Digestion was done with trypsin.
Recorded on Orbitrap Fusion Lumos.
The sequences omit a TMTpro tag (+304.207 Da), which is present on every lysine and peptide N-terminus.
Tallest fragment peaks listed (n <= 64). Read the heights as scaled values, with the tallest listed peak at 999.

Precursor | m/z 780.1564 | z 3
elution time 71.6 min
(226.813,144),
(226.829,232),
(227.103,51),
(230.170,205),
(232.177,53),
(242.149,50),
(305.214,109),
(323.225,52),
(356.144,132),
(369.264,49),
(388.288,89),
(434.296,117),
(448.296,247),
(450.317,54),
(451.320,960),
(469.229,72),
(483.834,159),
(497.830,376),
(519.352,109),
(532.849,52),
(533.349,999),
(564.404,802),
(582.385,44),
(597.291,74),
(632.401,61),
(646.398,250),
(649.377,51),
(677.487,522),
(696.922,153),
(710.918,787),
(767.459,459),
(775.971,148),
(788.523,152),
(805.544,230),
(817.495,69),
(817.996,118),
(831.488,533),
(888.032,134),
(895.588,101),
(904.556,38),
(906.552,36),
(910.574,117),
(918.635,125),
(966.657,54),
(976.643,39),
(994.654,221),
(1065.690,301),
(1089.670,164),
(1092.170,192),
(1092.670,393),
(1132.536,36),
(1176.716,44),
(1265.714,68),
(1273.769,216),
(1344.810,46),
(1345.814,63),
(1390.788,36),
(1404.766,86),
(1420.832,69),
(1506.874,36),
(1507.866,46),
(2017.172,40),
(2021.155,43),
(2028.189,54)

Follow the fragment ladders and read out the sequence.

Neutral precursor mass: 2337.447 Da, from m/z 780.1564 at charge 3+.

y ions read from the C-terminal end; the starting point is water plus a proton (19.018):
y1 451.320: +432.302 = K(+304.21)
y2 564.404: +113.084 = L/I
y3 677.487: +113.083 = L/I
y4 805.544: +128.057 = Q
y5 918.635: +113.091 = L/I
y7 1176.716: +258.081 = tentatively E + E
y8 1273.769: +97.053 = P
y9 1344.810: +71.041 = A
From the last y ion to the intact peptide (MH+): 993.64 = an unread stretch

For the b series, read from the N-terminus and start from a proton (1.007):
b ion 895.588: +894.581 = an unread stretch
b ion 994.654: +99.066 = V
b ion 1065.690: +71.036 = A
b ion 1420.832: +355.142 = an unread stretch

That gives {894.581}VAP{258.081}LQLLK; these steps do not settle the rest. Each L may be isoleucine.

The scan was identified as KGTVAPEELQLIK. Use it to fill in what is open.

The gap of 894.581 is [TMTpro]-K[TMTpro]GT, calculated 894.578.
The gap of 258.081 is EE, calculated 258.085.
Total: 2337.445 Da calculated, 2337.447 Da from the precursor.

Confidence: very strong
Ions assigned: 227.103 -> int. PE; 242.149 -> int. LQ; 305.214 -> whole tag; 356.144 -> int. PEE; 369.264 -> b1(2+); 434.296 -> y1-NH3; 448.296 -> b3(2+); 451.320 -> y1; 469.229 -> int. PEEL; 497.830 -> b4(2+); 533.349 -> b5(2+); 564.404 -> y2; 597.291 -> int. PEELQ; 646.398 -> b7(2+); 677.487 -> y3; 710.918 -> b8(2+); 767.459 -> b9(2+); 788.523 -> y4-NH3; 805.544 -> y4; 831.488 -> b10(2+); 888.032 -> b11(2+); 895.588 -> b3; 918.635 -> y5; 966.657 -> a4; 976.643 -> b4-H2O; 994.654 -> b4; 1065.690 -> b5; 1176.716 -> y7; 1273.769 -> y8; 1344.810 -> y9; 1345.814 -> y9 M+1; 1420.832 -> b8